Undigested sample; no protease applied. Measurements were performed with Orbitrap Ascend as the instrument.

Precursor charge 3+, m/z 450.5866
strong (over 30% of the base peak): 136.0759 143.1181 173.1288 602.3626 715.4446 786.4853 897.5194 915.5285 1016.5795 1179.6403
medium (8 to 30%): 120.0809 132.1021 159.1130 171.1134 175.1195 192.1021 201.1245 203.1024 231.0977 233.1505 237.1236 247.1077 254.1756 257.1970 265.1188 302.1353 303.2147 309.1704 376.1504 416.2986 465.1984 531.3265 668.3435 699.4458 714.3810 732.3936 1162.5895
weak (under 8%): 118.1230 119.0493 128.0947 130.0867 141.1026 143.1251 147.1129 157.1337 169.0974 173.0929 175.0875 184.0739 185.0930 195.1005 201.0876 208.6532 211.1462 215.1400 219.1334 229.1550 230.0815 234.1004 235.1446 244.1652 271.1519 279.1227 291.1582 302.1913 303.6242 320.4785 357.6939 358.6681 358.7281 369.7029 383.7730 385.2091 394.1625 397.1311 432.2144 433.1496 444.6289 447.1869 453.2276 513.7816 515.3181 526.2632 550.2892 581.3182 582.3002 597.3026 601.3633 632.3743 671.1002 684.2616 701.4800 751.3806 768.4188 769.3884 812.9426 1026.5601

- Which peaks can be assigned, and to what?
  {"y1 +R": 175.1195, "y2 +K": 303.2147, "y3 +I": 416.2986, "y3^2": 208.6532, "y4 +D": 531.3265, "y5 +A": 602.3626, "y6 +I": 715.4446, "y7 +A": 786.4853, "y8 +E": 915.5285, "y9 +T": 1016.5795, "y10 +Y": 1179.6403, "b2 +AV": 171.1134, "y8-H2O": 897.5194, "y10-H2O^2": 581.3182, "a2": 143.1181, "int EA-CO": 173.0929, "int EA": 201.0876, "int TE-CO": 203.1024, "int TE": 231.0977, "int YT-CO": 237.1236, "int YT-H2O": 247.1077, "int YT": 265.1188, "int TEA": 302.1353, "int YTE-H2O": 376.1504, "int EAIA": 385.2091, "int YTE": 394.1625, "int YTEA": 465.1984, "Imm-Y": 136.0759}

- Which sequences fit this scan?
  AVYTEAIADIKR (0.99)